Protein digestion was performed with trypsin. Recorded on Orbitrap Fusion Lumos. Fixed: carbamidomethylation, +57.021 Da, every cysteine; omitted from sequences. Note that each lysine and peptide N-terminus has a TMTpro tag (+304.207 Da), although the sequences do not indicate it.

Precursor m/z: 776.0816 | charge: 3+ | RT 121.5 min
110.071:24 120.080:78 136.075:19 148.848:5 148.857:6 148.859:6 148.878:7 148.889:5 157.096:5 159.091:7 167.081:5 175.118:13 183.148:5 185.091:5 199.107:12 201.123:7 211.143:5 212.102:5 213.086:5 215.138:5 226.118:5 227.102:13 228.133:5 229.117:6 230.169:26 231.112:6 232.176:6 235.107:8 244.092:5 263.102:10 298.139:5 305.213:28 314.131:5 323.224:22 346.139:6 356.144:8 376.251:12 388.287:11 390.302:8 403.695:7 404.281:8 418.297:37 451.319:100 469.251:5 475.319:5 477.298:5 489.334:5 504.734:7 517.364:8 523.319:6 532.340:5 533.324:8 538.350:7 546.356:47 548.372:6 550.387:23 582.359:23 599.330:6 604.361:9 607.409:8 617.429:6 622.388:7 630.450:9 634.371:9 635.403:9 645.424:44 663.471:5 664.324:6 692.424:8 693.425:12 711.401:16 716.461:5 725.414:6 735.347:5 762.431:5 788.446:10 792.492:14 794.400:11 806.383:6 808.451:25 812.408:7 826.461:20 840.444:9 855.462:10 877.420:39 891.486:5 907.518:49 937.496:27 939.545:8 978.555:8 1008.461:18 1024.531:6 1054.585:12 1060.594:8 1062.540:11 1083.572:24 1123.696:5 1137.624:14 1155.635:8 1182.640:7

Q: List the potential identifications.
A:
1) IQVFDFTFSPEEMK, 0.99

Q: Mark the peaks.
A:
m/z 451.319: y1
m/z 582.359: y2
m/z 711.401: y3
m/z 840.444: y4
m/z 937.496: y5
m/z 469.251: y5^2
m/z 1024.531: y6
m/z 418.297: b1
m/z 546.356: b2
m/z 645.424: b3
m/z 792.492: b4
m/z 907.518: b5
m/z 1054.585: b6
m/z 1155.635: b7
m/z 1137.624: b7-H2O
m/z 390.302: a1
m/z 617.429: a3
m/z 356.144: internal-PEE
m/z 120.080: immonium F
m/z 305.213: intact tag